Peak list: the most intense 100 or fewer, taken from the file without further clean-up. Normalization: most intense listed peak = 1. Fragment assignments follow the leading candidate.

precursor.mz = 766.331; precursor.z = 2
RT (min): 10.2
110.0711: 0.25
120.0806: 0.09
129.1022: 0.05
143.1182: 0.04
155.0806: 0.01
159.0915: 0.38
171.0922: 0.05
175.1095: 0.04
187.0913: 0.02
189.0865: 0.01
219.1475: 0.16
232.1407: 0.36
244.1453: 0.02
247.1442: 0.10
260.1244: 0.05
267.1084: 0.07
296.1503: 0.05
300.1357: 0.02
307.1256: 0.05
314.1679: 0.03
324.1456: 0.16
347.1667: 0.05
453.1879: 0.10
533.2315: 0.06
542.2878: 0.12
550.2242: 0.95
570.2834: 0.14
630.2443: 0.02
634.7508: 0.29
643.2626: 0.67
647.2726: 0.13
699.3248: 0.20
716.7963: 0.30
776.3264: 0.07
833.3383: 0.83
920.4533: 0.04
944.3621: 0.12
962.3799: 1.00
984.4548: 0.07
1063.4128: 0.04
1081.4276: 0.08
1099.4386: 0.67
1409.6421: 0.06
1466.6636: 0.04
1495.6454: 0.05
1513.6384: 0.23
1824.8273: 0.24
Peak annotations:
  110.0711 imm(H)
  120.0806 imm(F)
  159.0915 imm(W)
  219.1475 a2
  232.1407 y2
  247.1442 b2
  267.1084 int(HE)
  296.1503 int(WH-CO)
  324.1456 int(WH)
  347.1667 y3
  453.1879 int(WHE)
  533.2315 y5
  542.2878 a4
  550.2242 y10²⁺
  570.2834 b4
  630.2443 y6-NH3
  634.7508 y11-NH3²⁺
  643.2626 y11²⁺
  647.2726 y6
  699.3248 b5
  716.7963 y12²⁺
  833.3383 y8
  944.3621 y9-H2O
  962.3799 y9
  1081.4276 y10-H2O
  1099.4386 y10
Likeliest peptide: VFWHEGENGEDGR 99%
Chemical formula: C66H90N20O23; Explained intensity: 86%; Cleavages seen: 9 of 12; Neutral mass: 1530.647 Da

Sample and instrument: The enzyme used for digestion was trypsin.